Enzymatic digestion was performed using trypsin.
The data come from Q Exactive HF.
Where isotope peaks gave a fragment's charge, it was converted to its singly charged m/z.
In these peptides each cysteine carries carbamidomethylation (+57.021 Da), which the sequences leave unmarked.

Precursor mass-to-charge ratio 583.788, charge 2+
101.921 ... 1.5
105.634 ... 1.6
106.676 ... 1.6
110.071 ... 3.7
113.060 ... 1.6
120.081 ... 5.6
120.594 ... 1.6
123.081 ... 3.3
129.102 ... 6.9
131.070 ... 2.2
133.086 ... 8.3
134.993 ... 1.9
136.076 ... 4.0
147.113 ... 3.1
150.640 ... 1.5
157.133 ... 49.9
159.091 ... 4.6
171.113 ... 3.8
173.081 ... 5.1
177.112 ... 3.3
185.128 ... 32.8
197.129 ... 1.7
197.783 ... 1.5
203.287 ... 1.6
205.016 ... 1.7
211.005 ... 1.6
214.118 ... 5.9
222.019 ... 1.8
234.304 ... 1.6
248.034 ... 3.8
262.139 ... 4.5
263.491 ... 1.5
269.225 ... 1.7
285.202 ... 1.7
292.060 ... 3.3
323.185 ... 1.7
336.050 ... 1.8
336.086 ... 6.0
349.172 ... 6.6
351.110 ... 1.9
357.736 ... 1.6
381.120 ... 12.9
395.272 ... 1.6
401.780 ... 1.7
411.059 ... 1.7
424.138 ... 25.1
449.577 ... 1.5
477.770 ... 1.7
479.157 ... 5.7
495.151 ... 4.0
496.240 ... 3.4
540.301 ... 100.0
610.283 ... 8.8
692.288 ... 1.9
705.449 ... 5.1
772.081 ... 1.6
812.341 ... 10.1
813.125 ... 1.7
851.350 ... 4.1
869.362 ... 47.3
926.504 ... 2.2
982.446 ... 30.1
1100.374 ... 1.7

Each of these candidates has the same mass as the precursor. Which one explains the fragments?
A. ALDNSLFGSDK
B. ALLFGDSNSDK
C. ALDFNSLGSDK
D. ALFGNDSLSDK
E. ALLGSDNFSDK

E: ALLGSDNFSDK. Series b and y, matched ions: 5 for A, 6 for B, 5 for C, 5 for D and 9 for E.

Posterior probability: 0.99
Marked peaks:
  157.133 a2
  869.362 y8
  185.128 b2
  982.446 y9
  812.341 y7
  610.283 y5
  129.102 y1-H2O
  349.172 y3
  120.081 F immonium
  262.139 y2
  851.350 y8-H2O
  171.113 int LG
  496.240 y4
  147.113 y1